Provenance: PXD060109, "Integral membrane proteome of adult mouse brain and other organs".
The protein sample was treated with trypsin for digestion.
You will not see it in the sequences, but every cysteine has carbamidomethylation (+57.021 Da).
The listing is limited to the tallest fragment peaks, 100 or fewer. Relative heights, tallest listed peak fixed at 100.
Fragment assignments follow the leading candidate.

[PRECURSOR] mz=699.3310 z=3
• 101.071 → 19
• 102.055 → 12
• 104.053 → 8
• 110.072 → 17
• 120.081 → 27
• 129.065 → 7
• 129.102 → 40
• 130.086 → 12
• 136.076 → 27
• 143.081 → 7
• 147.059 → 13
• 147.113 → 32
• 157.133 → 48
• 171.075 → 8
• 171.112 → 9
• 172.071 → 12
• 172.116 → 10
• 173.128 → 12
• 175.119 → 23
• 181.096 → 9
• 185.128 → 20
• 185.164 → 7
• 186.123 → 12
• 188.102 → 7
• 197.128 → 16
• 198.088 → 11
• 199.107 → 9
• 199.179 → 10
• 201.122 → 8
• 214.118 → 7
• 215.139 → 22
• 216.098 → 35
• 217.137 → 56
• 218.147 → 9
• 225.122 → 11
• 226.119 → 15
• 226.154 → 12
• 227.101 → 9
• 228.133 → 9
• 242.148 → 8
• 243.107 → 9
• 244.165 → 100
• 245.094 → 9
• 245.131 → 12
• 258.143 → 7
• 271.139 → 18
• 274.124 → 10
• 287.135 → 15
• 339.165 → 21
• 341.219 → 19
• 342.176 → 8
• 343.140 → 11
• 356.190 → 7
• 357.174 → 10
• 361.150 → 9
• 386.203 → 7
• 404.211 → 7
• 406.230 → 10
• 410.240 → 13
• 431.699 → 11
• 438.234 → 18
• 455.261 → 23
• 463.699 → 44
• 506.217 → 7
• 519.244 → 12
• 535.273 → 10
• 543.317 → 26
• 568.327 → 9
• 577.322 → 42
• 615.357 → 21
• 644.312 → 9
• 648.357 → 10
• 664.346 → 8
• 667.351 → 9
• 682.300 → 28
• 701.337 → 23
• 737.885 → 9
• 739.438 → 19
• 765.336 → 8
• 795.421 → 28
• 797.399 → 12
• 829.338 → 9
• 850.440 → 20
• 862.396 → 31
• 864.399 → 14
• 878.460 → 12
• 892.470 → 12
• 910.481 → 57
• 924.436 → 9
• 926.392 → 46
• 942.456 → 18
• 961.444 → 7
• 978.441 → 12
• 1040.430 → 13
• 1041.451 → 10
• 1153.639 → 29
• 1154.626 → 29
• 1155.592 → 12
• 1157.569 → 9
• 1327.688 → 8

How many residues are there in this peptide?
Length: 18 residues.

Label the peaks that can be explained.
  101.071 immonium Q
  102.055 immonium E
  104.053 immonium M
  129.102 y1-H2O
  130.086 y1-NH3
  136.076 immonium Y
  147.113 y1
  157.133 a2
  185.128 b2
  242.148 b3
  258.143 y2-H2O
  271.139 int. GNV
  339.165 b4-NH3
  356.190 b4
  386.203 y3-H2O
  404.211 y3
  431.699 y7-CH4SO^2
  438.234 b5-NH3
  455.261 b5
  463.699 y7^2
  519.244 y4
  682.300 y5
  765.336 y6-CH4SO
  797.399 b8-H2O
  829.338 y6
  862.396 y14-NH3^2
  910.481 b9-H2O
  926.392 y7
  1040.430 y8

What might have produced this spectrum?
AIGNVICSIQNPM(ox)YDQEK (near certain)

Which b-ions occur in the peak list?
b2, b3, b4 and b5.

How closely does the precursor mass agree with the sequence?
By calculation the m/z is 699.3311, which means an error of -0.1 ppm.

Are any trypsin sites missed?
There are none.